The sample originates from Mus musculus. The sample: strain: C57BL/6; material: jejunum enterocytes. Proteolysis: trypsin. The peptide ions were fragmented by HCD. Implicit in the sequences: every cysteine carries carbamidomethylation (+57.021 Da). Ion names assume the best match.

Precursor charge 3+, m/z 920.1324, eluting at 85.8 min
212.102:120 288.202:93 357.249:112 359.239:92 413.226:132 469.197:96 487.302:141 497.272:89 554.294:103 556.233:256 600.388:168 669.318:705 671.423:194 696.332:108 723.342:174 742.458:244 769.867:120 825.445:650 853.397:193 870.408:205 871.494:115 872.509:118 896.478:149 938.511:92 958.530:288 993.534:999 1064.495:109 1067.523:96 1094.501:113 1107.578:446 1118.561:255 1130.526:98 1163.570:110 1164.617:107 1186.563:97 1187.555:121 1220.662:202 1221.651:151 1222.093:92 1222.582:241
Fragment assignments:
internal PN 212.102
y3 357.249
y7(2+) 413.226
y9(2+) 497.272
y10(2+) 554.294
b5 556.233
b6 669.318
y7 825.445
b8 853.397
y8 896.478
y9 993.534
b10 1064.495
y10 1107.578
b11 1163.570
y11 1220.662
Peptide call: DPSQQLPSPNVNNFLNPAPQENPLK (90%)
PTMs: none; Chemical formula: C121H188N34O40; Precursor error: +1.1 ppm; Share of listed intensity explained: 55%; Cleavages seen: 11 of 24; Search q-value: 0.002; Source protein: Interferon regulatory factor 3 (Irf3, P70671); Protein positions: 164-188; Species: Mus musculus